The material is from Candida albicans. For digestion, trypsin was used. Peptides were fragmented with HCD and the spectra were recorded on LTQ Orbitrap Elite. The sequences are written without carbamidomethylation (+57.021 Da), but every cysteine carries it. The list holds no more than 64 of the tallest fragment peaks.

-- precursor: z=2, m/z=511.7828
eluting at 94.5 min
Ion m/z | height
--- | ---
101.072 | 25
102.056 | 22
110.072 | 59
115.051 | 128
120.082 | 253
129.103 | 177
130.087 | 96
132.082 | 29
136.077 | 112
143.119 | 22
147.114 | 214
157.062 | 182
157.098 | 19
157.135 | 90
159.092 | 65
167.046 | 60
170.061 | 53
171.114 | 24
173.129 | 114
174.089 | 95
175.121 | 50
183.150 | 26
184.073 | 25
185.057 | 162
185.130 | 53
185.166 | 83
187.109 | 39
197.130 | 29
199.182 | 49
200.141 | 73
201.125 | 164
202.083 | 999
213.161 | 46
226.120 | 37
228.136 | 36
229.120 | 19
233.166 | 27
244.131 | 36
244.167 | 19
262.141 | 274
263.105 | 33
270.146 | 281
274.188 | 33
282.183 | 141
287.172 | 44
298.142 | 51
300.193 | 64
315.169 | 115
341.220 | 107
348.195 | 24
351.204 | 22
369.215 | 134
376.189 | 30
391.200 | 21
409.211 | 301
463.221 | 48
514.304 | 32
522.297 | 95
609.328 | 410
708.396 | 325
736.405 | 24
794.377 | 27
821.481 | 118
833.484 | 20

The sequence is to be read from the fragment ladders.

The precursor has m/z 511.7828 and charge 2+, which gives a neutral mass of 1021.551 Da.

The y ions, taken from the C-terminus, build up from water plus a proton (19.018):
y1 147.114: +128.096 = K
y2 262.141: +115.027 = D
y3 409.211: +147.070 = F
y4 522.297: +113.086 = L/I
y5 609.328: +87.031 = S
y6 708.396: +99.068 = V
y7 821.481: +113.085 = L/I
Step from the last y ion to MH+: 201.08 = a gap that may be N + S (this step gives no order)

We read the b series from the N-terminus, starting from a proton (1.007):
b2 202.083: +201.076 = a gap that may be N + S (this step gives no order)
b3 315.169: +113.086 = L/I

So far the sequence reads [201.076]LVSLFDK, with masses in place of the unread parts. Any L could be I.

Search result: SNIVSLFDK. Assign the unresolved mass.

The gap of 201.076 is SN, calculated 201.075.
Whole peptide: calculated 1021.544 Da, measured 1021.551.

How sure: 99%
Annotation: b2 202.083; y5 609.328; y6 708.396; y3 409.211; y2 262.141; imm(F) 120.082; y1 147.114; y1-H2O 129.103; internal SL 201.125; b2-NH3 185.057; internal IVS-H2O 282.183; y7 821.481; b3 315.169; internal SL-CO 173.129; y1-NH3 130.087; y4 522.297; a2 174.089; internal IV-CO 185.166; internal NI-CO 200.141; internal IVS 300.193; b3-NH3 298.142; internal SLFD 463.221; internal IV 213.161; a3 287.172; internal VS 187.109; internal NI 228.136; y2-H2O 244.131; internal FD 263.105; internal LFD 376.189; b2-H2O 184.073; internal SLF 348.195; y3-H2O 391.200